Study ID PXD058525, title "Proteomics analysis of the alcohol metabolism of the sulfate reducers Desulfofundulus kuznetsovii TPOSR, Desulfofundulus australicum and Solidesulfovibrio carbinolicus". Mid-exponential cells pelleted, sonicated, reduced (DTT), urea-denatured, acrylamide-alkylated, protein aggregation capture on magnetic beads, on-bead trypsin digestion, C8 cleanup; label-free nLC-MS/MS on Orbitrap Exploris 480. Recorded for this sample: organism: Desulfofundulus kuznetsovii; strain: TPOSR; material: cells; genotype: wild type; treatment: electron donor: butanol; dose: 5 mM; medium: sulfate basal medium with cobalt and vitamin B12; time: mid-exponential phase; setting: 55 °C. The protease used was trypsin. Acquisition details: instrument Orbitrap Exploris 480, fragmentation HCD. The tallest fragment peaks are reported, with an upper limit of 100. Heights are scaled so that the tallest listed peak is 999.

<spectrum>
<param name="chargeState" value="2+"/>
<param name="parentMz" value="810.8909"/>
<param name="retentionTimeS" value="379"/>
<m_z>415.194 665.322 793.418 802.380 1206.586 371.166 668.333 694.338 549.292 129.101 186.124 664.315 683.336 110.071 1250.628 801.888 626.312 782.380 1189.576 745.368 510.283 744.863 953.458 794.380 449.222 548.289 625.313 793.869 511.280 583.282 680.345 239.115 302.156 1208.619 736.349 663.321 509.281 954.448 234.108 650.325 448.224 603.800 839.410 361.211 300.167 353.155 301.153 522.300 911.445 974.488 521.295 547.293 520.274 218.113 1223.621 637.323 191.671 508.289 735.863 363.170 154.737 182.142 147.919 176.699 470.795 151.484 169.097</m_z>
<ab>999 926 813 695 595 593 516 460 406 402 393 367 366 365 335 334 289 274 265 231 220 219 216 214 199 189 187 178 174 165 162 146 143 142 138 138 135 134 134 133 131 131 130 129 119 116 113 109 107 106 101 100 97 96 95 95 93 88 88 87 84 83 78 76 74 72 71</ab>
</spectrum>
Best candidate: GKNDPAQQNPSIHTN, 99%
Theoretical neutral mass: 1619.7652 Da | Explained intensity: 45% | Measured neutral mass: 1619.767 Da | Order not shown by the fragments: G1-K2, P5-A6, P10-I12
Fragment assignments:
415.194  b4
802.380  prec-17^2
1206.586  y11
371.166  y3
668.333  y6
694.338  b13^2
186.124  b2
110.071  imm(H)
801.888  prec-18^2
782.380  y7
745.368  b14^2 iso1
744.863  b14^2
583.282  b6
239.115  internal HT
736.349  b14-17^2
234.108  y2
650.325  y6-18
603.800  y11^2
839.410  b8
300.167  b3
353.155  y3-18
735.863  b14-18^2
169.097  b2-17